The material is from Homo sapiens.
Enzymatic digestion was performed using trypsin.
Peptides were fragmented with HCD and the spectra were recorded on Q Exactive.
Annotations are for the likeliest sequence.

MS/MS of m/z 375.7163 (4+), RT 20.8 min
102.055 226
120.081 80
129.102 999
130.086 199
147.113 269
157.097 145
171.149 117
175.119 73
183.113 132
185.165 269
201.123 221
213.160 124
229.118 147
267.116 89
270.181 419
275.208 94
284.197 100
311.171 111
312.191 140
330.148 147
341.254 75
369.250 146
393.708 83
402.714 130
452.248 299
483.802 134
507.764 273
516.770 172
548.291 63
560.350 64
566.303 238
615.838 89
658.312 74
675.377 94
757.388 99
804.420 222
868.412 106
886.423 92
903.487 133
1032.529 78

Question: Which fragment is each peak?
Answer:
102.055: immonium E
129.102: a2
130.086: y1-NH3
147.113: y1
157.097: b2
185.165: VI-CO internal
201.123: VE-CO internal
213.160: VI internal
229.118: VE internal
270.181: b3
275.208: y2
341.254: a4
369.250: b4
393.708: y6-H2O++
402.714: y6++
452.248: y7++
507.764: y8-H2O++
516.770: y8++
560.350: y4
566.303: y9++
615.838: y10++
675.377: y5
804.420: y6
903.487: y7
1032.529: y8

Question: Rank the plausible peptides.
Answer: GVIVVEVEDREKK
Confidence in the match: confident, 99%

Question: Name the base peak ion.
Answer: m/z 129.102 represents a2, namely the first 2 residues (GV), charge 1+, minus CO.